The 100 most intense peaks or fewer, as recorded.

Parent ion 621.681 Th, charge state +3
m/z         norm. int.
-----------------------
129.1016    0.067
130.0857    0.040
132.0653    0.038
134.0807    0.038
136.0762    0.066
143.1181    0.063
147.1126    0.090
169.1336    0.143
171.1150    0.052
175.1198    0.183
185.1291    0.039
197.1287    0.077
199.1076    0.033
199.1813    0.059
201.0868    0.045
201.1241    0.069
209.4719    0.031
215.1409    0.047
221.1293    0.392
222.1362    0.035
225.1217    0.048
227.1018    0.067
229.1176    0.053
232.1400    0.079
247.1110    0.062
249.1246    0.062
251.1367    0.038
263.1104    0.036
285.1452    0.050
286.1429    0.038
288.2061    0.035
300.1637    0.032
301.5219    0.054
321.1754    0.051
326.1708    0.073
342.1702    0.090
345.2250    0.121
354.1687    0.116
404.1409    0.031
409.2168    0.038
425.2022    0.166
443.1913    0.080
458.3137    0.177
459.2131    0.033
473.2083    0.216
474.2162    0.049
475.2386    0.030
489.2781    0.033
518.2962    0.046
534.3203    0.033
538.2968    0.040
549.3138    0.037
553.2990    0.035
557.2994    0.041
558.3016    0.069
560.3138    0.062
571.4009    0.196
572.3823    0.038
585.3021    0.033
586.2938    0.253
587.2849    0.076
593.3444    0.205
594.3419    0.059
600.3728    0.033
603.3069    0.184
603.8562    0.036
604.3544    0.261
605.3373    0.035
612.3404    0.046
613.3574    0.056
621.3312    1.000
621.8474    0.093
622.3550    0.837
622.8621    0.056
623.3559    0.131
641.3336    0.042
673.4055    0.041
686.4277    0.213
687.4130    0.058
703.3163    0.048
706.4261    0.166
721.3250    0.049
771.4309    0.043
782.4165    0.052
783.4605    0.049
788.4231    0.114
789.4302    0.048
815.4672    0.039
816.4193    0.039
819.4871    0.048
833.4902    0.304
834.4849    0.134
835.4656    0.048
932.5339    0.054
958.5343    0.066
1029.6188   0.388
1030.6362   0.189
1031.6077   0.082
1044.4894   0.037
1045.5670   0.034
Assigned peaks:
175.1198: y1
232.1400: y2
345.2250: y3
458.3137: y4
571.4009: y5
686.4277: y6
833.4902: y7
1029.6188: y9
249.1246: b2
721.3250: b6
815.4672: y7-H2O
703.3163: b6-H2O
221.1293: a2
326.1708: int. PEV
473.2083: int. PEVM[Oxidation]
586.2938: int. PEVM[Oxidation]I
474.2162: int. PEVM[Oxidation] M+1
Candidate: TFPEVM[Oxidation]IPVFDILLGR
Assignment confidence: 99%
Alternatives: none
Molecular formula: C88H139N19O23S
Share of listed intensity explained: 29%
Backbone bonds with an ion: 10 of 15
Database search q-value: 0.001
Species: Homo sapiens

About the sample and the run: Sample source (organism): Homo sapiens. Pediatric focal segmental glomerulosclerosis patients were compared by steroid response to find proteins and pathways linked to steroid resistance. Formalin-fixed paraffin-embedded renal biopsies from steroid-sensitive and steroid-resistant patients were profiled by label-free LC-MS/MS proteomics. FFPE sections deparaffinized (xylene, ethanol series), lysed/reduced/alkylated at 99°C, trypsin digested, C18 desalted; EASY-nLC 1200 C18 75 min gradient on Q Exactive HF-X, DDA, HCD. Recorded for this sample: material: kidney biopsy, formalin-fixed paraffin-embedded; clinical group: focal segmental glomerulosclerosis (children). The proteins had been digested by trypsin. Acquired with HCD fragmentation.